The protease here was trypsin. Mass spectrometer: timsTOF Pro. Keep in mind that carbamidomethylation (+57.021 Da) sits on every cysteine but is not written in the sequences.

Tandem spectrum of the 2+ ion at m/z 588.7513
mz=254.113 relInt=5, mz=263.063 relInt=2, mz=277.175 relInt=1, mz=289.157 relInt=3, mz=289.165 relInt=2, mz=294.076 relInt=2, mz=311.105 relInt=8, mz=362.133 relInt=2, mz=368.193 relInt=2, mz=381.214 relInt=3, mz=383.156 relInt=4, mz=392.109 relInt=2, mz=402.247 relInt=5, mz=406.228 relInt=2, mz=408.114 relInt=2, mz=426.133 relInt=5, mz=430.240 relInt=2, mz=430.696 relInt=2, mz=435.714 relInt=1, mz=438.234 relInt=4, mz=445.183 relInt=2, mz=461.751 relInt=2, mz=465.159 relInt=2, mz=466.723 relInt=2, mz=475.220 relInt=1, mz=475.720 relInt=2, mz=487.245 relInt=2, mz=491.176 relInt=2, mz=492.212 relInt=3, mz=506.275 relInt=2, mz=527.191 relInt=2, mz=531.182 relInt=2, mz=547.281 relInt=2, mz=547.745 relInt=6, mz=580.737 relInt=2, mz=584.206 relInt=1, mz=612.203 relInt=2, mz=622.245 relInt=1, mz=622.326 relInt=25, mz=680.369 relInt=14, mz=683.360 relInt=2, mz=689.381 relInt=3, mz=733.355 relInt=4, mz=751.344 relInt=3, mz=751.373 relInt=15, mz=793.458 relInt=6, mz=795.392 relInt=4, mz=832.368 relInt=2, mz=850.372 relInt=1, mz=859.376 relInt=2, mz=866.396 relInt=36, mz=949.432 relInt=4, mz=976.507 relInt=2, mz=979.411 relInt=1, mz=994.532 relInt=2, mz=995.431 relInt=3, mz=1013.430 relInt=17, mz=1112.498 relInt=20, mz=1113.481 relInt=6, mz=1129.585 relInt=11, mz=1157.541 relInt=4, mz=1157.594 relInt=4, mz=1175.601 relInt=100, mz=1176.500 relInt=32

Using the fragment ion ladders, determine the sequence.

Converting the precursor at m/z 588.7513 (2+) to neutral mass gives 1175.488 Da.

With water plus a proton (19.018) as the starting point, the y ladder from the C-terminus reads:
y2 289.165: +270.147 = perhaps N + R (order unknown)
y3 402.247: +113.082 = L/I
y5 622.326: +220.079 = perhaps G + Y (order unknown)
y6 751.373: +129.047 = E
y7 866.396: +115.023 = D
y8 1013.430: +147.034 = M(+15.99)
Intact peptide (MH+) less the final y ion: 163.07 = Y

The b ions, taken from the N-terminus, build up from a proton (1.007):
b2 311.105: +310.098 = perhaps M(+15.99) + Y (order unknown)
b3 426.133: +115.028 = D
b(n) 612.203: +186.070 = perhaps W, or A + D, or E + G (order unknown)

From b 612.203, y 622.326 and the neutral mass: 57.03 = G
From b 612.203, y 402.247 and the neutral mass: 163.05 = Y

So far the sequence reads YM[+15.9949]DEGYL[270.147], with masses in place of the unread parts. Leu and Ile weigh the same, so both are written L.

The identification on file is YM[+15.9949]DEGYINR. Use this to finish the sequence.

270.147 = NR (calculated 270.144)
Total: 1175.492 Da calculated, 1175.488 Da from the precursor.

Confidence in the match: almost certain
Assignments:
- 289.165: y2
- 402.247: y3
- 622.326: y5
- 751.373: y6
- 866.396: y7
- 1013.430: y8
- 311.105: b2
- 426.133: b3
- 612.203: b5
- 733.355: y6-18
- 949.432: y8-64
- 995.431: y8-18
- 362.133: b3-64
- 408.114: b3-18
- 491.176: b4-64
- 584.206: a5
- 1176.500: precursor
- 392.109: int M[+15.9949]DE
- 465.159: int DEGY